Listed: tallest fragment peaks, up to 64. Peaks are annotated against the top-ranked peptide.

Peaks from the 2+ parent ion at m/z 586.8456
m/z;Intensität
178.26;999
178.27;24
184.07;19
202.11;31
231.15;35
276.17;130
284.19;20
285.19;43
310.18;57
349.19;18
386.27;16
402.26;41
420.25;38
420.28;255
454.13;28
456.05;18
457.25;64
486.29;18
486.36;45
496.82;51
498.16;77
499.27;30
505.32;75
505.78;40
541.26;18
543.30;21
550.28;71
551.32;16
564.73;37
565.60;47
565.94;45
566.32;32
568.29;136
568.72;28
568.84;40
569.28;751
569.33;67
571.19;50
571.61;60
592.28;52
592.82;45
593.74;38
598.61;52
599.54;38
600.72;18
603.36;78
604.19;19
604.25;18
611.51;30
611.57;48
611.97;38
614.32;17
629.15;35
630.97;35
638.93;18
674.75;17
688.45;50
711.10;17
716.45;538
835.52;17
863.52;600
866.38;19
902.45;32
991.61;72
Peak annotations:
mz,ion
310.18,y2 +KY
457.25,y3 +F
603.36,b5
716.45,b6 +I
863.52,b7 +F
991.61,b8 +K
688.45,a6
835.52,a7
Best match: RLFSVIFKY
Chance of being right: 99%
Elemental formula: C59H89N13O12 | Calculated mass: 1171.6754 Da | Mass error: +1.1 ppm | Explained intensity: 27% | Bonds covered: 4 of 8 | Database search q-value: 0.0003 | From protein: 4'-phosphopantetheine phosphatase (PANK4, Q9NVE7) | Protein's organism: Homo sapiens

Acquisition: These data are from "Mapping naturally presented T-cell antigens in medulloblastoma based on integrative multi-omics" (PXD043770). Biological source: Homo sapiens. Sample details: material: brain tumor tissue; clinical group: medulloblastoma; extract: HLA class I immunoprecipitation (W6/32). Note that the peptides were measured with no protease digestion. Which instrument and fragmentation? Orbitrap Fusion Lumos and CID.